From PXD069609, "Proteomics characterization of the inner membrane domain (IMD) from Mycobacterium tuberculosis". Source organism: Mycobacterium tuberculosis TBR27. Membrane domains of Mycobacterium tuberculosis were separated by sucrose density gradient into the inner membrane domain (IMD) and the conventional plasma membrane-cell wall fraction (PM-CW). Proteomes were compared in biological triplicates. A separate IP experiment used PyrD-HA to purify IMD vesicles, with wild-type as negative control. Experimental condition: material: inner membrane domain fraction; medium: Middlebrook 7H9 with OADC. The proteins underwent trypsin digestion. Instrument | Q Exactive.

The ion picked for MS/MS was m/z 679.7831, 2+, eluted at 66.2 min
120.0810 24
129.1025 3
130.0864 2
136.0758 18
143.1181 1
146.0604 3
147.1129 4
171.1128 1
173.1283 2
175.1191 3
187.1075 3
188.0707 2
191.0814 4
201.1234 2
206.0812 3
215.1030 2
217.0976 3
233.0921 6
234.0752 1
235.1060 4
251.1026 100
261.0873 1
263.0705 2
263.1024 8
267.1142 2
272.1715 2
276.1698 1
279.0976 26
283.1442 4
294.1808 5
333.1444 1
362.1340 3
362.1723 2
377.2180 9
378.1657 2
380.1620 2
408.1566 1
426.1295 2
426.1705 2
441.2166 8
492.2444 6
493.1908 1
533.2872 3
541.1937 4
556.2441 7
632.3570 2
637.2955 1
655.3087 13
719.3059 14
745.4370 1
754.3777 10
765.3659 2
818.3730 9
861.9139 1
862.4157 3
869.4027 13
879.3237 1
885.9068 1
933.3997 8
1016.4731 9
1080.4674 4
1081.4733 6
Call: DYFDVYDM[+15.9949]FK
Reliability: 0.99
Monoisotopic mass: 1357.5537 Da; Precursor mass error: -1.5 ppm; Intensity explained: 84%; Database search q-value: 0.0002; Species: Mycobacterium tuberculosis; Observed mass: 1357.552 Da; Order not shown by the fragments: D1-Y2
Annotation:
imm. F: 120.0810
y1-H2O: 129.1025
y1-NH3: 130.0864
imm. Y: 136.0758
y1: 147.1129
int DV-CO: 187.1075
int DV: 215.1030
int FD-CO: 235.1060
a2: 251.1026
b2-H2O: 261.0873
int DM[+15.9949]: 263.0705
int FD: 263.1024
y2-H2O: 276.1698
b2: 279.0976
y2: 294.1808
int FDV: 362.1723
y3-CH4SO: 377.2180
int DVY: 378.1657
b3-H2O: 408.1566
int YDM[+15.9949]: 426.1295
b3: 426.1705
y3: 441.2166
y4-CH4SO: 492.2444
int DVYD: 493.1908
b4: 541.1937
y4: 556.2441
y5-CH4SO: 655.3087
y5: 719.3059
y6-CH4SO: 754.3777
y6: 818.3730
y7-CH4SO: 869.4027
y7: 933.3997
y8-CH4SO: 1016.4731
y8: 1080.4674
y8 isotope: 1081.4733